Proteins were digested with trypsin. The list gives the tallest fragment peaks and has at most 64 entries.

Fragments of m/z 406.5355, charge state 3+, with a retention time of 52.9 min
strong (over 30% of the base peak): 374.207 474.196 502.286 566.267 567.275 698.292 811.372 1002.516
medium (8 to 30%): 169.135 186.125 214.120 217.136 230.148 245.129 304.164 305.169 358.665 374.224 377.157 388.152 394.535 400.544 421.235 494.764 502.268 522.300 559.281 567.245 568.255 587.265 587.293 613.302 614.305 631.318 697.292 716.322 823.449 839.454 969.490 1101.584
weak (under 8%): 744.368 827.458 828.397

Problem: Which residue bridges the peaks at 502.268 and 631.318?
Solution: Gap of 129.050 observed, consistent with residue mass 129.043 for glutamate (E).

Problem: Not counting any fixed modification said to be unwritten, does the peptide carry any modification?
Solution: No, there is none to report.

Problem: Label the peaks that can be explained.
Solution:
y4: 502.268
y5 +E: 631.318
y7²⁺ +PL: 421.235
y8²⁺ +F: 494.764
b4: 474.196
b5 +L: 587.293
b6 +E: 716.322
y5-H2O: 613.302
y7-H2O: 823.449

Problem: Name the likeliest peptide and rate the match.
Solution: NDFPLEQQAR
Reliability: near certain, 99%